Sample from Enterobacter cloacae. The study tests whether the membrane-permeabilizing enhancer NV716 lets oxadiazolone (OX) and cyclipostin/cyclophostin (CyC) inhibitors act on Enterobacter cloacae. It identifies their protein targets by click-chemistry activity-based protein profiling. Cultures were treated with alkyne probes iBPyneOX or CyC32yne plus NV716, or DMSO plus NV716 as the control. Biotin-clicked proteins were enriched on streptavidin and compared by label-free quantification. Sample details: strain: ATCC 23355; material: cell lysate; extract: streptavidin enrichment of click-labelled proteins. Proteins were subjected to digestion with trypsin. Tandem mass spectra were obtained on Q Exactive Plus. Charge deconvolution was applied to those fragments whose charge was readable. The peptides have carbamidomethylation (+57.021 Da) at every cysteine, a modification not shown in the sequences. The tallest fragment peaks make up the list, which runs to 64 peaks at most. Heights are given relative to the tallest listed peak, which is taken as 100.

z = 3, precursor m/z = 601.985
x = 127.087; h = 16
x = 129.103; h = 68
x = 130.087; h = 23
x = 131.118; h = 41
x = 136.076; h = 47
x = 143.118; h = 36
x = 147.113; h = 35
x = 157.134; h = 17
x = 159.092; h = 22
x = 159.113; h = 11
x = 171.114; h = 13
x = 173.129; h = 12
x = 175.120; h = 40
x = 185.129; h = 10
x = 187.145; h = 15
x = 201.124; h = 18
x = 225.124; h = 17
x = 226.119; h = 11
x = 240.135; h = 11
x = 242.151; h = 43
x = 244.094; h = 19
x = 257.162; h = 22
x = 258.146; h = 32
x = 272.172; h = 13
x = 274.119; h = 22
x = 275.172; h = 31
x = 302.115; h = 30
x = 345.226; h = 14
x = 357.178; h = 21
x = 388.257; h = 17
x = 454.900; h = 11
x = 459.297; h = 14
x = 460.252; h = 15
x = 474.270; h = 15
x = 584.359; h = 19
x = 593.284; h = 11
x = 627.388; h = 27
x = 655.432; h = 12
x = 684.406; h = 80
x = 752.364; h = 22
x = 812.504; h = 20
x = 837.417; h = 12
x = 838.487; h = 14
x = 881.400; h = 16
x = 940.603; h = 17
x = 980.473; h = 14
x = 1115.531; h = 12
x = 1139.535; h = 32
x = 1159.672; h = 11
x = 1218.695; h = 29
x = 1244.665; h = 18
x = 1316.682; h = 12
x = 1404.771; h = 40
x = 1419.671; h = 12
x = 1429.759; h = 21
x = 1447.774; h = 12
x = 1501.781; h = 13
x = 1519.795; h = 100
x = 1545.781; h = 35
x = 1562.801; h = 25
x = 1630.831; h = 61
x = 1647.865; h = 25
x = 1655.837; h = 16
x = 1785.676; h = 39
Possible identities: unassigned
Neutral mass: 1802.933 Da